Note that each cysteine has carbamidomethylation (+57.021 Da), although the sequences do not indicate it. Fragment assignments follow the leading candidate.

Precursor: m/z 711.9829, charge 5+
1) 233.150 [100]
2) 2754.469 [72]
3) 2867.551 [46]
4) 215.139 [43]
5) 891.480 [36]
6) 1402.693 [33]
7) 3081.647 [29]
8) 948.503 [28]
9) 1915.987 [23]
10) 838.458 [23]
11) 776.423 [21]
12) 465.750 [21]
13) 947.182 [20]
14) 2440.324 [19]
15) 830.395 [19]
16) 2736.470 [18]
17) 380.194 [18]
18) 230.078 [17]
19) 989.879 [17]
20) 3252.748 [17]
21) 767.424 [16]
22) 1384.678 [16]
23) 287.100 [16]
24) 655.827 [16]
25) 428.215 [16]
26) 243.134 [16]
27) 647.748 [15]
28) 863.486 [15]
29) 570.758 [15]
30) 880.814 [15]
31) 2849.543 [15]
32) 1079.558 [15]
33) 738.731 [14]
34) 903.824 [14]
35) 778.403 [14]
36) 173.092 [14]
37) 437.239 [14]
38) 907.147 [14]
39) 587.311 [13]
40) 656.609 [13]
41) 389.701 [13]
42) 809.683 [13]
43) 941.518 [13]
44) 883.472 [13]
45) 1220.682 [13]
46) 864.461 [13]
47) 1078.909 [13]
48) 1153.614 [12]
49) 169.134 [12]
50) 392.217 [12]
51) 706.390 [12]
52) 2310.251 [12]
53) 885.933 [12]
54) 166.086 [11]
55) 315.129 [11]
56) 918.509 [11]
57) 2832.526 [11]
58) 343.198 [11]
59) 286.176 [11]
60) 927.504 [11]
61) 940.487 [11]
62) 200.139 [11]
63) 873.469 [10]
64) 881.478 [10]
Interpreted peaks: {"233.150": "y2", "243.134": "b2", "380.194": "b3", "778.403": "b6", "389.701": "b6++", "891.480": "b7", "948.503": "b8", "587.311": "b10++", "1402.693": "b12", "830.395": "b14++", "1915.987": "b16", "738.731": "b19+++", "776.423": "b20+++", "1220.682": "b21++", "880.814": "b23+++", "2754.469": "b24", "2867.551": "b25", "3081.647": "b27", "286.176": "y3-H2O", "343.198": "y4-H2O", "873.469": "b7-H2O", "437.239": "b7-H2O++", "465.750": "b8-H2O++", "1384.678": "b12-H2O", "885.933": "b15-NH3++", "2310.251": "b20-NH3", "2736.470": "b24-H2O", "2849.543": "b25-H2O", "215.139": "a2", "863.486": "a7", "173.092": "int. AT", "230.078": "int. ND", "287.100": "int. DNG", "315.129": "int. AEN", "428.215": "int. IAEN"}
Suggested sequence: ELHQRNIGPQNDQEKKIGKIIAENLVDNGATL
Posterior probability: 0.99
Modifications: none
Elemental formula: C152H255N47O51
Precursor error: -0.7 ppm
Matched intensity: 66%
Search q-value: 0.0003
Organism: Caenorhabditis elegans

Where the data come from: Origin (species): Caenorhabditis elegans. Recorded for this sample: strain: syp-4::ha(ie29); gfp::cosa-1(meIs8); genotype: HA-tagged SYP-4, GFP-tagged COSA-1; material: meiotic nuclei from germline; time: young adult (48 hours after L1); medium: peptone-enriched nematode growth medium with E. coli OP50; treatment: bait: anti-HA antibody (SYP-4::HA); extract: anti-HA immunoprecipitation, in-gel digestion. Digestion enzyme: chymotrypsin.